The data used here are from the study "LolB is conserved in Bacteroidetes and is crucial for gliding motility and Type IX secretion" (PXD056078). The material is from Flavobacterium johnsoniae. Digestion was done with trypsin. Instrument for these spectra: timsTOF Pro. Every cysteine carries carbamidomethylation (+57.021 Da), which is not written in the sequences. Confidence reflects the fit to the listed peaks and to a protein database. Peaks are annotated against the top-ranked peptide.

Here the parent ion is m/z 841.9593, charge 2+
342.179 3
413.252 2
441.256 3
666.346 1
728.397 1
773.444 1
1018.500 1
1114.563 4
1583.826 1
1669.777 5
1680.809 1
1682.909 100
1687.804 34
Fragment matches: 773.444: y(8), 1114.563: y(11) +PEN(deam), 728.397: y(14)(2+) +NVK, 1583.826: y(15) +Q, 342.179: b(3) +VQN
Assignment: VQNVKPEN(deam)AVQTVGAK
Confidence: good
Close rivals: -
Modifications: deamidation on N8
Chemical formula: C72H123N21O25
Share of listed intensity explained: 7%
Cleavages seen: 5 of 15
Taxon: Flavobacterium johnsoniae
Neutral mass: 1681.904 Da